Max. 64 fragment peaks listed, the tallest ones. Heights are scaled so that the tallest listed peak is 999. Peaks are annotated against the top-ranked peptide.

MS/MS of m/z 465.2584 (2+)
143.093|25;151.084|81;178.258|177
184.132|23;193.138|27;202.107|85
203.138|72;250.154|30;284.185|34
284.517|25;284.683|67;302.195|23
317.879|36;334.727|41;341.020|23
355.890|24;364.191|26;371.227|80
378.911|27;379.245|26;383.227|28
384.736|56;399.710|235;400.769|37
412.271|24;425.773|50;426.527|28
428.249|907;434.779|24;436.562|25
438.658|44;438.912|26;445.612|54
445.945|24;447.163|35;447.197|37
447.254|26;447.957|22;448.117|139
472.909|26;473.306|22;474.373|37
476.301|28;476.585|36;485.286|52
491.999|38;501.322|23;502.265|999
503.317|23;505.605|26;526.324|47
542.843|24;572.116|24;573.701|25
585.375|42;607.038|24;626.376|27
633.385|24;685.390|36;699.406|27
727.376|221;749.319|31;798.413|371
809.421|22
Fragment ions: 203.14 y(2) | 371.23 y(4) | 428.25 y(5) | 502.27 b(4) | 727.38 b(7) | 798.41 b(8)
Putative IDs:
1. YLQPGPAAL (prob. 0.60)
2. anything else (prob. 0.40)
Observed mass: 928.502 Da

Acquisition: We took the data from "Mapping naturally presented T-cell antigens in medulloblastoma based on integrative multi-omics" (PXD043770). Sample species: Homo sapiens. Experimental condition: material: brain tumor tissue; clinical group: medulloblastoma; extract: HLA class I immunoprecipitation (W6/32). Prep note: protease digestion skipped. Setup: Orbitrap Fusion Lumos, CID.